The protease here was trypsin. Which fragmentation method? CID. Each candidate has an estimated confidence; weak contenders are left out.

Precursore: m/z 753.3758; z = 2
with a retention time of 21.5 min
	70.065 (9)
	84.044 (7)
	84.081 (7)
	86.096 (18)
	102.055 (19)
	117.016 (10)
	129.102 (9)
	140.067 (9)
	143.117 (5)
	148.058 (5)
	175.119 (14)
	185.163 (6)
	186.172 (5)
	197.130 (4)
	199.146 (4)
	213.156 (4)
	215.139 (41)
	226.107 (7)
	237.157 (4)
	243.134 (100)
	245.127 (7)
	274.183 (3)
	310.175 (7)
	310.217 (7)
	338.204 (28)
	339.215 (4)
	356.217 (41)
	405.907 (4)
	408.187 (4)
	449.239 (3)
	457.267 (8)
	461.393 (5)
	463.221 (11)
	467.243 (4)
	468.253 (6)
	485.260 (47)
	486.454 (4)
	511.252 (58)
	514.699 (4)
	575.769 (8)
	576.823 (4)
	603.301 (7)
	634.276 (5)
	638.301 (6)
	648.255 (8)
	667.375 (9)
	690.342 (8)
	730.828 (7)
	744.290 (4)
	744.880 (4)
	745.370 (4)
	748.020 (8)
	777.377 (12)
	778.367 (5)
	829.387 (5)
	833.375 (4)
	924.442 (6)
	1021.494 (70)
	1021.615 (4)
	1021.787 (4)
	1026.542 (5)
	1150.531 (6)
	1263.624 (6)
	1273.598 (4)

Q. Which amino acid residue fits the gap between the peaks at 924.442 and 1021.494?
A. Observed difference: 97.052. Matching residue: proline (P). Residue mass: 97.053.

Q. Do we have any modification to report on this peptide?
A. No, none.

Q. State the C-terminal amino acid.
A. R, that is, arginine.

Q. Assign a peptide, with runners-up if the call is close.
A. ELLEPFSSEEAVR, 0.99

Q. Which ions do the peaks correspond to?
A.
70.065	Imm-P
84.044	Imm-E-H2O
86.096	Imm-L/I
102.055	a1
175.119	y1
215.139	a2
243.134	b2
245.127	internal PF
274.183	y2
338.204	b3-H2O
356.217	b3
457.267	a4
467.243	b4-H2O
485.260	b4
511.252	y9++
575.769	y10++
603.301	y5
690.342	y6
777.377	y7
924.442	y8
1021.494	y9
1150.531	y10
1263.624	y11

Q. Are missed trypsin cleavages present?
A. None.

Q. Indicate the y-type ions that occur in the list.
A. y1, y2, y5, y6, y7, y8, y9, y10 and y11.

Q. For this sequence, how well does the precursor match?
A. The calculated m/z equals 753.3777; accordingly, the error equals -2.6 ppm.